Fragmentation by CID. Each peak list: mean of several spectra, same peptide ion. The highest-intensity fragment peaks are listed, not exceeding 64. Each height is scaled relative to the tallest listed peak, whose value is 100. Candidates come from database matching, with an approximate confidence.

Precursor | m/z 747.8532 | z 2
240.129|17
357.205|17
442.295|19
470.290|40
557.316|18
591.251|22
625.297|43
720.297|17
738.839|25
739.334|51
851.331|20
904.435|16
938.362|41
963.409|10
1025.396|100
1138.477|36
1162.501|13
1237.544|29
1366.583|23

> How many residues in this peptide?
Number of residues: 13.

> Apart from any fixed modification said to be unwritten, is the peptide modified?
Nope.

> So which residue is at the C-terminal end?
K (lysine).

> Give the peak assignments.
591.25 y5 | 720.30 y6 | 851.33 y7 | 938.36 y8 | 1025.40 y9 | 1138.48 y10 | 1237.54 y11 | 1366.58 y12 | 357.21 b3 | 470.29 b4 | 557.32 b5 | 904.44 b8 | 1162.50 b10 | 240.13 b2-H2O | 442.30 a4 | 738.84 precursor-H2O++ | 739.33 precursor-NH3++

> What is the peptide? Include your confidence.
#1 KEVLSSMEEEADK, 99%